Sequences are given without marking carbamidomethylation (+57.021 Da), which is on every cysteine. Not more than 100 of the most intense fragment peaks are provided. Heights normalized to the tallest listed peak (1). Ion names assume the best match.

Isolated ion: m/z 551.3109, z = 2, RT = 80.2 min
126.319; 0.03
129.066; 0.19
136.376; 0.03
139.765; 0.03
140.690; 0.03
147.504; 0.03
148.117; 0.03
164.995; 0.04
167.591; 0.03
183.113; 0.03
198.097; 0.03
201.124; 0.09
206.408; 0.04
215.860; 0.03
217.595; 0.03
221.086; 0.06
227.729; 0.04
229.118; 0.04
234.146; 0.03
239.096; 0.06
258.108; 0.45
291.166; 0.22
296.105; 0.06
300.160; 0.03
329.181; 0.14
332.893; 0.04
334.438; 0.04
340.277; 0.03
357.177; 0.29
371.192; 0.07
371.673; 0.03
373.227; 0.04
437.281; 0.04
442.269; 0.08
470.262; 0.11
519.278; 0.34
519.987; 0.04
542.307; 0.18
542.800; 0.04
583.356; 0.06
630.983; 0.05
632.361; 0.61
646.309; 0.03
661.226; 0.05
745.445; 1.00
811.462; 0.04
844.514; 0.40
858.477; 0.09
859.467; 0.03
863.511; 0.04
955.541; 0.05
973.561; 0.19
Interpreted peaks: 291.17 -> y3 +SGK, 519.28 -> y4 +K(+100.02), 632.36 -> y5 +L, 745.45 -> y6 +I, 373.23 -> y6^2+, 357.18 -> b3 +LNE, 470.26 -> b4 +I, 583.36 -> b5 +L, 811.46 -> b6 +K(+100.02), 329.18 -> a3, 442.27 -> a4, 542.31 -> precursor-H2O^2+, 542.80 -> precursor-NH3^2+
Assignment: LNEILK(+100.02)SGK
Match confidence: 80%
Other candidates: none

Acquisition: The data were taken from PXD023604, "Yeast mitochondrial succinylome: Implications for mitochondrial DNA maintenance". Species sampled: Saccharomyces cerevisiae. The study maps lysine succinylation of proteins in purified mitochondria of Saccharomyces cerevisiae. Mitoplasts from wild type and an LSC1 deletion strain (succinyl-CoA ligase subunit) were analysed in biological triplicates, with anti-succinyllysine enrichment and a protein background aliquot. Experimental condition: material: mitochondria (mitoplasts); genotype: wild type; extract: anti-succinyllysine enrichment. Proteolytic enzyme: trypsin. Instrument: LTQ Orbitrap Elite (fragmentation by HCD).